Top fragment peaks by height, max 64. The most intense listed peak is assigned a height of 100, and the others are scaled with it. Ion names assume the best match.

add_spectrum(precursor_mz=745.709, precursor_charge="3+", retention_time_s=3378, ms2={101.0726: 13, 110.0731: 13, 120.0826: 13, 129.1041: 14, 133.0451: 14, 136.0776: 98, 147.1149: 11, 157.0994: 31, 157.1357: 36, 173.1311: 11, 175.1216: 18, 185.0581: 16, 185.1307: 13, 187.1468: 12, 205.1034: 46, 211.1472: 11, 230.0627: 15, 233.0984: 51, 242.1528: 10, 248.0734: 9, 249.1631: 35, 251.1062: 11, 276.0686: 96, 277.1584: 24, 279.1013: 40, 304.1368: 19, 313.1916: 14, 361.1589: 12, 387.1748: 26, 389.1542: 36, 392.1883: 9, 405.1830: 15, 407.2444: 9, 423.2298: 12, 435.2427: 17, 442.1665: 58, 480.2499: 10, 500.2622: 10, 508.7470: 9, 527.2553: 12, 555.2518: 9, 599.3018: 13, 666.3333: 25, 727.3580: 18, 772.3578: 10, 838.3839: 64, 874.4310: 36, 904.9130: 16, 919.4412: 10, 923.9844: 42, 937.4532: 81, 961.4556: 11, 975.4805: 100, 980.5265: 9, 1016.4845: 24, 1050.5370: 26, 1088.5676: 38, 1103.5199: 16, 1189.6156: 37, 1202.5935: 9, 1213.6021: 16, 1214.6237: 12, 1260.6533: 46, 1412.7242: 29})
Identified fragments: 147.11 [y1 +K], 423.23 [y3 +FE], 772.36 [y6 +YAD], 1016.48 [y8 +PF], 508.75 [y8²⁺], 1103.52 [y9 +S], 1202.59 [y10 +V], 1412.72 [y12 +PL], 923.98 [y16²⁺], 980.53 [y17²⁺ +L], 276.07 [b2 +C(+57.02)D], 389.15 [b3 +L], 129.10 [y1-H2O], 133.05 [a1], 248.07 [a2], 361.16 [a3], 435.24 [internal-PVTH], 110.07 [Imm-H], 120.08 [Imm-F], 136.08 [Imm-Y]
First choice: C(+57.02)DLPVTHPLVSPFYADFEK - 0.99
Share of listed intensity explained: 30%
Bonds covered: 9 of 18
Precursor neutral mass: 2234.105 Da

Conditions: Experimental condition: material: bacterial cells; medium: meat simulation medium; time: exponential growth phase. Enzyme used for proteolysis: trypsin. Instrument: Q Exactive HF-X (fragmentation by HCD).